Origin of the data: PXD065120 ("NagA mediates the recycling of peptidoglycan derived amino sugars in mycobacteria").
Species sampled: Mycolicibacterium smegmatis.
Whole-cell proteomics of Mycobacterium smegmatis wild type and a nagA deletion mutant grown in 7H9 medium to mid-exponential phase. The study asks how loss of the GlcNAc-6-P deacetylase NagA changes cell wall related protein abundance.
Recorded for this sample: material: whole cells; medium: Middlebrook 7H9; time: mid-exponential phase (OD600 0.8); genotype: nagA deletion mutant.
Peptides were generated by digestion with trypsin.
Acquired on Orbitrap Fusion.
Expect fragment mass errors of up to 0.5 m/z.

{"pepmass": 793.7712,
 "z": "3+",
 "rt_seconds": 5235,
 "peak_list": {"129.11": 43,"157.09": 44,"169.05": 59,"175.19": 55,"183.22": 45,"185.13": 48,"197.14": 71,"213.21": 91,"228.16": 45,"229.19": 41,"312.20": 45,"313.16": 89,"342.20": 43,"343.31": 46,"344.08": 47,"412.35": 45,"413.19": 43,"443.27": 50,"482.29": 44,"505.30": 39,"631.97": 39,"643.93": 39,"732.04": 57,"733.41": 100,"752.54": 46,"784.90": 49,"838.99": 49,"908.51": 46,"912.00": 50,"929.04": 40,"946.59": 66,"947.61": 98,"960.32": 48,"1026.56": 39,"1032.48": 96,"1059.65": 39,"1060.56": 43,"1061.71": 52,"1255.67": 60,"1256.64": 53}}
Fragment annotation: 175.19 -> y(1), 505.30 -> y(5), 733.41 -> y(7), 946.59 -> y(10), 1059.65 -> y(11), 1255.67 -> y(13), 185.13 -> b(2), 313.16 -> b(3), 412.35 -> b(4), 228.16 -> y(2)-H2O, 929.04 -> b(21)-H2O²⁺, 157.09 -> y(1)-H2O or a(2), 1256.64 -> y(13) iso1
Interpretation: AIQVAAGAASGQVPVLGGVIDTGTAR
Posterior probability: 90%
PTMs: none
Calculated mass: 2378.2918 Da
Mass error: -0.0 ppm
Intensity explained: 34%
Backbone bonds with an ion: 9 of 25
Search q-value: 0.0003
Protein: Dihydrodipicolinate synthase (MSMEG_0877, A0QQU1)
Protein's organism: Mycolicibacterium smegmatis
Residues the ladder does not order: A1-I2, A5-V13, P14-V15, G17-V19, I20-D21, T22-A25